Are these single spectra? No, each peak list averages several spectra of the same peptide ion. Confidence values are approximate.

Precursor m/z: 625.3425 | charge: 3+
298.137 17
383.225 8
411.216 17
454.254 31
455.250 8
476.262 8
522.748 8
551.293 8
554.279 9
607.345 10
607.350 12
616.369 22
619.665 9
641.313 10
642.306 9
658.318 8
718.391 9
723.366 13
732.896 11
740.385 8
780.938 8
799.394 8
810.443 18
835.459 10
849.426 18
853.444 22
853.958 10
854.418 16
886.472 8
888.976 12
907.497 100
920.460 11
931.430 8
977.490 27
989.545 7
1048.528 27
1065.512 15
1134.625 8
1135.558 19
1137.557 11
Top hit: PAEIETVNIPGHGGITLR
Match confidence: very high, 99%
Elemental formula: C82H136N24O26; Calculated mass: 1873.0058 Da; Matched intensity: 53%; Residues the ladder does not order: E5-T6, G11-H12, G14-R18
Fragment ions: y6 at 616.369, y8 at 810.443, y9 at 907.497, y9 2+ at 454.254, y11 at 1134.625, y16 2+ at 853.444, y17 2+ at 888.976, b3 at 298.137, b4 at 411.216, b6 at 641.313, b7 at 740.385, b8 at 854.418, b13 2+ at 658.318, a4 at 383.225, precursor-NH3 3+ at 619.665, y16 2+ isotope at 853.958

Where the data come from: The sample material stems from Zea mays. Fragmentation type: CID.